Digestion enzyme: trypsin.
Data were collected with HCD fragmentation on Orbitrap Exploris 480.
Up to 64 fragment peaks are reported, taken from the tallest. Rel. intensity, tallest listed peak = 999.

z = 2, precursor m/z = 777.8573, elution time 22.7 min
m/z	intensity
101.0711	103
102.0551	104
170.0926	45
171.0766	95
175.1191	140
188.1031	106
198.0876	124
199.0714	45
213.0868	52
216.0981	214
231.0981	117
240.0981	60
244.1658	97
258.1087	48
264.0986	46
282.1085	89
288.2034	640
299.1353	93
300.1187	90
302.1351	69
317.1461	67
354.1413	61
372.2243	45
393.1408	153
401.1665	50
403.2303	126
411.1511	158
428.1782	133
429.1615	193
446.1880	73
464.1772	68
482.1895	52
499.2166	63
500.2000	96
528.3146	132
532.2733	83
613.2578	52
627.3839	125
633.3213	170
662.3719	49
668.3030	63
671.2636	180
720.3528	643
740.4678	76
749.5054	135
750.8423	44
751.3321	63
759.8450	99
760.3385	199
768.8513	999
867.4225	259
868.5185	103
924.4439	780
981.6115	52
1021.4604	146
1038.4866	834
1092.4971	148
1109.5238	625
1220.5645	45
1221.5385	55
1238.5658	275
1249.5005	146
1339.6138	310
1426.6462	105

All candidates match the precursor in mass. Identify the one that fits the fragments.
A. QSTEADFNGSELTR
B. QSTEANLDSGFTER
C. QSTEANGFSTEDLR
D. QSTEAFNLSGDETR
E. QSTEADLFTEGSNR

C = QSTEANGFSTEDLR.

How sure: secure
Identified fragments: {"y1": 175.1191, "y2": 288.2034, "y3": 403.2303, "y4": 532.2733, "y5": 633.3213, "y6": 720.3528, "y7": 867.4225, "y8": 924.4439, "y9": 1038.4866, "y10": 1109.5238, "y11": 1238.5658, "y12": 1339.6138, "y13": 1426.6462, "b2": 216.0981, "b3": 317.1461, "b4": 446.1880, "y9-NH3": 1021.4604, "y10-NH3": 1092.4971, "y11-H2O": 1220.5645, "y11-NH3": 1221.5385, "b2-H2O": 198.0876, "b2-NH3": 199.0714, "b3-H2O": 299.1353, "b3-NH3": 300.1187, "b4-H2O": 428.1782, "b4-NH3": 429.1615, "b5-H2O": 499.2166, "b5-NH3": 500.2000, "b6-H2O": 613.2578, "b7-NH3": 671.2636, "b12-H2O": 1249.5005, "a1": 101.0711, "a2": 188.1031, "precursor-H2O++": 768.8513, "internal TE-H2O": 213.0868, "internal TE": 231.0981, "internal TEA": 302.1351, "Imm-E": 102.0551}